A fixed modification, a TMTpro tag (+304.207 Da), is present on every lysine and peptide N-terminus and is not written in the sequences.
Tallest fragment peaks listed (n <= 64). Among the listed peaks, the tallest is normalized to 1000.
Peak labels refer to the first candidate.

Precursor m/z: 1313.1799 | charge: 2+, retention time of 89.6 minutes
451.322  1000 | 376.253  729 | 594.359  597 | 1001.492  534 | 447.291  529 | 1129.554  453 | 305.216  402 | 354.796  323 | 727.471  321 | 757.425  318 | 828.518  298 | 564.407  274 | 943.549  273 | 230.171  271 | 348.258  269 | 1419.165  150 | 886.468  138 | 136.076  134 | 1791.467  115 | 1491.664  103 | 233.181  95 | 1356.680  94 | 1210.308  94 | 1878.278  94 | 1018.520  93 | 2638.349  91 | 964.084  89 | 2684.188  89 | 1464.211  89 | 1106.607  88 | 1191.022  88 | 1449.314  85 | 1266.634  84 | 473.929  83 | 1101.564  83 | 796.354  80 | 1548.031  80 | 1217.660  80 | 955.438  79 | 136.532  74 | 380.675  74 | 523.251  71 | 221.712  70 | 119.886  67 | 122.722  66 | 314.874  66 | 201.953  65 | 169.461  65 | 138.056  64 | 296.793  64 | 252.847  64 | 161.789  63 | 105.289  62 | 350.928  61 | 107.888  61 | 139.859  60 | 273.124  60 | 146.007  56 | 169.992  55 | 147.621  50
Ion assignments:
451.322,y1 +K
564.407,y2 +I
727.471,y3 +Y
828.518,y4 +T
943.549,y5 +D
1106.607,y6 +Y
376.253,b1 +A
447.291,b2 +A
594.359,b3 +F
757.425,b4 +Y
886.468,b5 +E
1001.492,b6 +D
1129.554,b7 +Q
1356.680,b9 +IN
348.258,a1
1101.564,a7
136.076,imm Y
305.216,tag ion
Sequence: AAFYEDQINYYDTYIK, high, 99%
Chemical formula: C111[13C]14H179N21[15N]4O36
Theoretical neutral mass: 2624.3296 Da
Precursor mass error: +6.0 ppm
Share of listed intensity explained: 64%
Bond coverage: 14 of 15
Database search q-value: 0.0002

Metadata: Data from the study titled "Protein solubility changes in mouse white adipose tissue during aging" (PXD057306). The sample derives from Mus musculus. Recorded for this sample: run type: fraction series; material: white adipose tissue; fraction: basic pH reverse phase fraction 34. enzyme=trypsin. The instrument in this experiment was Q Exactive HF; ions were fragmented by HCD.